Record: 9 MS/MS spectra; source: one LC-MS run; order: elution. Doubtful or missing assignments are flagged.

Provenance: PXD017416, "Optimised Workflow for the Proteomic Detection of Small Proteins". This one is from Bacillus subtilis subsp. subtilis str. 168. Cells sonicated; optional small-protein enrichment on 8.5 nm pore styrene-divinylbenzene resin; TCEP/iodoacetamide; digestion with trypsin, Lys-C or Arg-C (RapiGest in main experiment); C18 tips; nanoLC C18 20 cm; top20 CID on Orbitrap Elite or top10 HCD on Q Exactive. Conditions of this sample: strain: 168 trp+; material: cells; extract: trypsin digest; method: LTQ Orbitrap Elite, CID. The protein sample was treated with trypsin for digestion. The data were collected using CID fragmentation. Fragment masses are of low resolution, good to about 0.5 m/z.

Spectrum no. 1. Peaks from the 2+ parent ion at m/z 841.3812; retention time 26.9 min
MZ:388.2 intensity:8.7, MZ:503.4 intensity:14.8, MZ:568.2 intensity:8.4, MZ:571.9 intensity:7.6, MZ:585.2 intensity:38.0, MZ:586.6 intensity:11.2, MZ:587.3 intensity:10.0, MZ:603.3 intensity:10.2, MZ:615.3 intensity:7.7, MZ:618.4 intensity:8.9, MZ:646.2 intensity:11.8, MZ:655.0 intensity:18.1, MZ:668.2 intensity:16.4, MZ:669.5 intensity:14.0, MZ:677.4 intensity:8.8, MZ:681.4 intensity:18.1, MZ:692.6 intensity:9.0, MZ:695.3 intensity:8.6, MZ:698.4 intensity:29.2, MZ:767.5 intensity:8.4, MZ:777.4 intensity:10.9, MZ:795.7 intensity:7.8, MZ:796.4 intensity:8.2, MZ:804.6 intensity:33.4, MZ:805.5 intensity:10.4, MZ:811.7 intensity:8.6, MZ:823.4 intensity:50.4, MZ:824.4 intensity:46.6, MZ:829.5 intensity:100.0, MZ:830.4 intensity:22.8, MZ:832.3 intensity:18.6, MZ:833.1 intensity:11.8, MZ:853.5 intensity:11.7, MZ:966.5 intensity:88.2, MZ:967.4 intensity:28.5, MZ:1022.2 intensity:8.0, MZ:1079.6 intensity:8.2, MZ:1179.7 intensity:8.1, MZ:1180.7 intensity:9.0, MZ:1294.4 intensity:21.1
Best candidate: [+57.0215]-NSDQTIHPNDDVNR
Match confidence: 65%
Fragment assignments: 388.2 y3; 503.4 y4; 585.2 b5-H2O; 603.3 b5; 618.4 y5; 655.0 y11++; 698.4 b6-H2O; 829.5 y7; 830.4 y7 isotope; 832.3 parent-H2O++; 853.5 b7; 966.5 y8; 967.4 y8 isotope; 1079.6 y9; 1179.7 b10; 1180.7 y10

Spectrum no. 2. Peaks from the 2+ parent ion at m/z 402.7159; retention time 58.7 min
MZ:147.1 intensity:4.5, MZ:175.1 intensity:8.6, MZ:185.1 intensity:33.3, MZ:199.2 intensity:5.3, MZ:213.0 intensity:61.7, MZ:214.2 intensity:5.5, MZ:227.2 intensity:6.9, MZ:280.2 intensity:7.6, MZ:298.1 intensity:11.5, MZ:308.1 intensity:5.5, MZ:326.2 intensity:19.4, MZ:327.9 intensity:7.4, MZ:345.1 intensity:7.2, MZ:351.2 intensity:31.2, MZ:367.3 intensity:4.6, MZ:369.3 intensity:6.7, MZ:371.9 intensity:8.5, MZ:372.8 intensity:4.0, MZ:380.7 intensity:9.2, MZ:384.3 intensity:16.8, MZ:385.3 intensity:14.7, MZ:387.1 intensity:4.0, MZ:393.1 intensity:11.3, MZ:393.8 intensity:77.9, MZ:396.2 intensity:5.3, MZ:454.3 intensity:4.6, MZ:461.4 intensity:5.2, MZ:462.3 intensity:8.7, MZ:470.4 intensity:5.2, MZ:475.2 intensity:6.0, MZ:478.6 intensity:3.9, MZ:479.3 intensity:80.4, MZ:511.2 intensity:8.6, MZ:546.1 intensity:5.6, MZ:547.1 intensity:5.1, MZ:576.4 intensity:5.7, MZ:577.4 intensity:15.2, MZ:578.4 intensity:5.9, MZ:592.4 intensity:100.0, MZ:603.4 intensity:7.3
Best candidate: [+26.0157]-DAIQGFK
Match confidence: 80%
Fragment assignments: 147.1 y1; 185.1 a2; 213.0 b2; 298.1 a3; 308.1 b3-H2O; 326.2 b3; 351.2 y3; 393.8 parent-H2O++; 454.3 b4; 462.3 y4-NH3; 479.3 y4; 511.2 b5; 592.4 y5

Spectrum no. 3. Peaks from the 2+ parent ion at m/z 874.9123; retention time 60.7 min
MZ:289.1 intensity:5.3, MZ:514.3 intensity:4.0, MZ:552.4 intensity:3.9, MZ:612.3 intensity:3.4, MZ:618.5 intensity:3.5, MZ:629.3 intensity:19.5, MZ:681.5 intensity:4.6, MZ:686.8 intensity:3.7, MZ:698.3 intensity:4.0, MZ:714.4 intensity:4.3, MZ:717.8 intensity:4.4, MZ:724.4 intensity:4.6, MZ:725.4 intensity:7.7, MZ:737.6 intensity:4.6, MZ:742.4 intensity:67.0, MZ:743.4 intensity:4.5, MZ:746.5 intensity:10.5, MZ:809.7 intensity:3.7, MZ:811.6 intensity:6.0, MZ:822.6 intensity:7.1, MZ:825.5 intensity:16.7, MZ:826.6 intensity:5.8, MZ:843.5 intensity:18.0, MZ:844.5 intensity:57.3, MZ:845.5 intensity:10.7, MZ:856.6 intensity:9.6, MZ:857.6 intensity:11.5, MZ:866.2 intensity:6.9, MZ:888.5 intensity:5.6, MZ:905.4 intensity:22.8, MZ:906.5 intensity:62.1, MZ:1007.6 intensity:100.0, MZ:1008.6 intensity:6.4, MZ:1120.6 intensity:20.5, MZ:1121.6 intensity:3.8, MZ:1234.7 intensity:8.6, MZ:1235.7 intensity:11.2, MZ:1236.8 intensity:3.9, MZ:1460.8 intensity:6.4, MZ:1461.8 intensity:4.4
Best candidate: [+57.0215]-AEQENITPQEYVDR
Match confidence: 60%
Next best: AE[+57.0215]QENITPQEYVDR (confidence 10%)
The doubt is over which residue is modified.
Fragment assignments (best match): 552.4 y4; 612.3 b5-NH3; 629.3 b5; 681.5 y5; 714.4 a6; 724.4 b6-H2O; 725.4 b6-NH3; 742.4 b6; 743.4 b6 isotope; 746.5 y12++; 825.5 b7-H2O; 843.5 b7; 866.2 parent-H2O++; 888.5 y7-H2O; 906.5 y7; 1007.6 y8; 1008.6 y8 isotope; 1120.6 y9; 1121.6 y9 isotope; 1234.7 y10

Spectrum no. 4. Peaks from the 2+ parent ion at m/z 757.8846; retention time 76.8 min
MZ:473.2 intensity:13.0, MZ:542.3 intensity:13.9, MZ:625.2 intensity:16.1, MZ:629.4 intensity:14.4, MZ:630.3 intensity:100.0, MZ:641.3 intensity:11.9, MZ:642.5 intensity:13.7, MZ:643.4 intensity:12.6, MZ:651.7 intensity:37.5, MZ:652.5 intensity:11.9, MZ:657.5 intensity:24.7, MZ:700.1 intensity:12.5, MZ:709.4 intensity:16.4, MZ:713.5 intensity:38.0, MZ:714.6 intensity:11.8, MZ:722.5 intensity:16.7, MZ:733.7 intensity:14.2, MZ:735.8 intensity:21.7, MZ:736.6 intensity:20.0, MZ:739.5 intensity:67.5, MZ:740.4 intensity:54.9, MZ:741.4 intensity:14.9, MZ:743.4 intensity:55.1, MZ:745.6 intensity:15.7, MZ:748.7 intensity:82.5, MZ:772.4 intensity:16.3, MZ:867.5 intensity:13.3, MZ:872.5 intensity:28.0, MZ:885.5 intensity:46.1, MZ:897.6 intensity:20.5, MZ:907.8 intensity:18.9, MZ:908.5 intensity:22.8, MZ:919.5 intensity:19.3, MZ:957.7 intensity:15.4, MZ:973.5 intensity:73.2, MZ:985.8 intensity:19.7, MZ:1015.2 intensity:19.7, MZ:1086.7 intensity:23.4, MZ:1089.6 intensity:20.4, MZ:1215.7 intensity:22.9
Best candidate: EAVEITEIPAAN[+0.9840]EK
Match confidence: 90%
Modified residues: deamidation on N12
Matched intensity: 45%
Cleavages seen: 6 of 13
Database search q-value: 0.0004
Fragment assignments: 542.3 b5; 630.3 y6; 643.4 b6; 743.4 y7; 748.7 parent-H2O++; 772.4 b7; 867.5 b8-H2O; 872.5 y8; 885.5 b8; 973.5 y9; 1086.7 y10; 1215.7 y11

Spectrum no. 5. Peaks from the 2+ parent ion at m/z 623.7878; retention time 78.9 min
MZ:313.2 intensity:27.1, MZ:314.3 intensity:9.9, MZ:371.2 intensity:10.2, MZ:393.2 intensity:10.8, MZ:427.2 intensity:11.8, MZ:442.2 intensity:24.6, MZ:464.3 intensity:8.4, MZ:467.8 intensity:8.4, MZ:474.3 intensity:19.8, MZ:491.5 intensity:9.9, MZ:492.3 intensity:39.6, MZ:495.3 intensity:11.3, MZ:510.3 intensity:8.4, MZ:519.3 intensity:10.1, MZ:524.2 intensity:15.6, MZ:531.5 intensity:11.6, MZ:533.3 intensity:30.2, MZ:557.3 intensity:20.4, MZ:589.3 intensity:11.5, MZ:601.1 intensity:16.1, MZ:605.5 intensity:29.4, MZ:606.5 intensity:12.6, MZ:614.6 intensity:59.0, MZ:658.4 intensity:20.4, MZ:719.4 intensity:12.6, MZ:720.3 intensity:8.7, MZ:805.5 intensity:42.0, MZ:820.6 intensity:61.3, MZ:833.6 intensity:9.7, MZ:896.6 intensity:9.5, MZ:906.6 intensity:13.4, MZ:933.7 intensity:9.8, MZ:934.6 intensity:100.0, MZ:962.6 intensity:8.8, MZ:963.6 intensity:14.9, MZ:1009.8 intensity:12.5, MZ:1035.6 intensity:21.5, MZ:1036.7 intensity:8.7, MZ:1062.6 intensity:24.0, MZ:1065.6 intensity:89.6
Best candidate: ALKDETFEMY
Match confidence: 99%
Modified residues: none
Matched intensity: 52%
Cleavages seen: 6 of 9
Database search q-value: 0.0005
Cleavage: one end was not made by the enzyme
Fragment assignments: 313.2 y2; 442.2 y3; 533.3 b9++; 557.3 b5; 589.3 y4; 614.6 parent-H2O++; 658.4 b6; 805.5 b7; 906.6 a8; 934.6 b8 or y7; 1062.6 y8; 1065.6 b9

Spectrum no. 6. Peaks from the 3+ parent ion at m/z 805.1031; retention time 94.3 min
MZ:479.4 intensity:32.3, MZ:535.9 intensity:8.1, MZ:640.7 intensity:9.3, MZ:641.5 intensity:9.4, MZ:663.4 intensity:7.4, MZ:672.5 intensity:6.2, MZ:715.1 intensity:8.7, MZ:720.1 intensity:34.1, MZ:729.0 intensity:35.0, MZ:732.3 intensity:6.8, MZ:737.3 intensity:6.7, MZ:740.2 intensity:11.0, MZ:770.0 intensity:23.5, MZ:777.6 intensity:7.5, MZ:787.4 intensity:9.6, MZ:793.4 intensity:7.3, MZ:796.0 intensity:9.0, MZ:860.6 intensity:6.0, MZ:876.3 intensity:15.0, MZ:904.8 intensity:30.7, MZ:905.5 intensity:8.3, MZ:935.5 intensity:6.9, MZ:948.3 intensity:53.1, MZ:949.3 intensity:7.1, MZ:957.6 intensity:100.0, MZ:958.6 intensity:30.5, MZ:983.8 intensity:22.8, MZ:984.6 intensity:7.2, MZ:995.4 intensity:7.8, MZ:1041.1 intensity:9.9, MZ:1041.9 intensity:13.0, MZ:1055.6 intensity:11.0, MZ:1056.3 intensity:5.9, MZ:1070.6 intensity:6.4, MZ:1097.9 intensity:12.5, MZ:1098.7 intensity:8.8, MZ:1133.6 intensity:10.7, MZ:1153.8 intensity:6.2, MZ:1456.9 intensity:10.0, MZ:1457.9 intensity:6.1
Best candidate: GFVGSAGSGSKPTPLLPGEAETILK
Match confidence: 90%
Modified residues: none
Matched intensity: 69%
Cleavages seen: 10 of 24
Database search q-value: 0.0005
Cleavage: one end was not made by the enzyme
Fragment assignments: 479.4 y9++; 535.9 y10++; 640.7 y12++; 663.4 b8; 672.5 b15++; 720.1 b16-H2O++ or b9; 729.0 b16++; 737.3 y23+++; 740.2 y14++; 777.6 b17++; 860.6 y8; 876.3 y17++; 935.5 b11; 948.3 y19++; 957.6 y9; 958.6 y9 isotope; 983.8 y20++; 1055.6 y22++; 1070.6 y10; 1133.6 b13; 1456.9 b16; 1457.9 b16 isotope

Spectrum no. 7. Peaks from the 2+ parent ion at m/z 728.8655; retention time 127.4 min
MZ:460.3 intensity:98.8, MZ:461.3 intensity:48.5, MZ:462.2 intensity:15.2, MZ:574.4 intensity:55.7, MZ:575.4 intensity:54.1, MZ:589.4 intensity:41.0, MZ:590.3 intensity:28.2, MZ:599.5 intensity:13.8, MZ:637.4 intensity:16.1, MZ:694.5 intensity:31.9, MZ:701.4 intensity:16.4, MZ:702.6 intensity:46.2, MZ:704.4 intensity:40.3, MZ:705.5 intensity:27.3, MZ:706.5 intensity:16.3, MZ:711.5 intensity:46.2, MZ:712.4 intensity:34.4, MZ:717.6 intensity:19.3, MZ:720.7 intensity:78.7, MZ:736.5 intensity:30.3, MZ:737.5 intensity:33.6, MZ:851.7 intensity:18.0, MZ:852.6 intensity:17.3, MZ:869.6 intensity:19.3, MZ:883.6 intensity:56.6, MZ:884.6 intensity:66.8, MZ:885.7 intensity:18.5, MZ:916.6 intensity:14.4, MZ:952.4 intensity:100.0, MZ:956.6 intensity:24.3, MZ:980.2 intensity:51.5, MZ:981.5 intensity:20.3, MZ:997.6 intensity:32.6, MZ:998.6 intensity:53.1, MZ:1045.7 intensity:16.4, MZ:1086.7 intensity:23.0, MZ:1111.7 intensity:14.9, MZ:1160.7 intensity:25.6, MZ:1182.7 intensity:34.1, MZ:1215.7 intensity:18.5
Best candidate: [+57.0215]-FAANLFFEPSTR
Match confidence: 40%
Fragment assignments: 460.3 y4; 574.4 b5; 589.4 y5; 704.4 b6-NH3; 736.5 y6; 883.6 y7; 997.6 b8

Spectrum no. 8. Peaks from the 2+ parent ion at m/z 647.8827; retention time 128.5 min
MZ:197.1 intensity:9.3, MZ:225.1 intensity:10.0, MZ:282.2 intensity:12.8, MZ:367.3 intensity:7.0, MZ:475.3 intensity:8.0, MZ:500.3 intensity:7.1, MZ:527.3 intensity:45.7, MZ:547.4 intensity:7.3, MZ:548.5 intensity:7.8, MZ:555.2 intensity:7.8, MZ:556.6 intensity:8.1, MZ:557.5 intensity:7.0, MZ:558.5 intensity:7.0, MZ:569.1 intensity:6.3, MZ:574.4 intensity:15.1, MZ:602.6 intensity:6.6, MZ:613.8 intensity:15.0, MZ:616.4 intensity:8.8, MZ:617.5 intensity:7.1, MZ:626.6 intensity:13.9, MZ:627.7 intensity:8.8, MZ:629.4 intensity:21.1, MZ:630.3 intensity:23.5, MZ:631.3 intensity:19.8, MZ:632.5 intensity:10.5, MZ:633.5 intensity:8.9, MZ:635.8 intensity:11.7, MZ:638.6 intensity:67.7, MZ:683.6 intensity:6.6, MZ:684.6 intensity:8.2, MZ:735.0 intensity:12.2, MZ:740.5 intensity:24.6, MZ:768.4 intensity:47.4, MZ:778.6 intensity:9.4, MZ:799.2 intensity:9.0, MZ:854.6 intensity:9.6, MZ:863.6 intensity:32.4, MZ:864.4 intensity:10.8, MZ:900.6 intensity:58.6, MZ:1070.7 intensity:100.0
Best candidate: [+26.0157]-VVGLC[+57.0215]NVPIGIK
Match confidence: 85%
Modified residues: an acetaldehyde adduct on the N-terminus and carbamidomethylation on C5
Matched intensity: 56%
Cleavages seen: 6 of 11
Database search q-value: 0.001
Fragment assignments: 197.1 a2; 225.1 b2; 282.2 b3; 367.3 a4; 527.3 y5; 555.2 b5; 626.6 y6; 638.6 parent-H2O++; 740.5 y7; 768.4 b7; 900.6 y8; 1070.7 y10

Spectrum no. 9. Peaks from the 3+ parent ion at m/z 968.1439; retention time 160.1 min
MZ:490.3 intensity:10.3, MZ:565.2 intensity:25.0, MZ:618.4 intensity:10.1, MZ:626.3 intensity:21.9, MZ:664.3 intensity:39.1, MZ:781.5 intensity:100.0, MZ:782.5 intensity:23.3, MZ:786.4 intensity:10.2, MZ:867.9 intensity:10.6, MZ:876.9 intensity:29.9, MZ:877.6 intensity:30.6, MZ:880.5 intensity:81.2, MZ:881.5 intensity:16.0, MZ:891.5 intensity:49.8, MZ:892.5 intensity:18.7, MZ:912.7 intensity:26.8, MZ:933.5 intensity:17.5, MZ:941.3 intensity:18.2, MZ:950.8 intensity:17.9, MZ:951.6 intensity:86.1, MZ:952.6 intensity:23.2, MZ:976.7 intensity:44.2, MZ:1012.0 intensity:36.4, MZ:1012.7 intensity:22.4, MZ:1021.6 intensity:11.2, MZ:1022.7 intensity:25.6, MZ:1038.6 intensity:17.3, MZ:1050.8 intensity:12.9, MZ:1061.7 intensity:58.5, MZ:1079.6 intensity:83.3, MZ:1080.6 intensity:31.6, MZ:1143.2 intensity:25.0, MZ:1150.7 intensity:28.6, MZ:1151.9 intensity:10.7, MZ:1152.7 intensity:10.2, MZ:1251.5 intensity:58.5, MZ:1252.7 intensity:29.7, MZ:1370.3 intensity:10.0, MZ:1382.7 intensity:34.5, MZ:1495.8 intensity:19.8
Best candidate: [+57.0215]-FC[+57.0215]EAVNLFNVMLQEAGAAVYQETLK
Match confidence: 70%
Fragment assignments: 490.3 y4; 565.2 b4; 618.4 y5; 664.3 b5; 781.5 y6; 782.5 y6 isotope; 876.9 b14++; 880.5 y7; 881.5 y7 isotope; 891.5 b7; 892.5 b7 isotope; 912.7 b15++; 941.3 b16++; 951.6 y8; 952.6 y8 isotope; 976.7 b17++; 1012.0 b18++; 1021.6 b8-NH3; 1022.7 y9; 1038.6 b8; 1061.7 b19++; 1079.6 y10; 1080.6 y10 isotope; 1143.2 b20++; 1150.7 y11; 1151.9 y11 isotope; 1251.5 b10; 1252.7 b10 isotope; 1382.7 b11; 1495.8 b12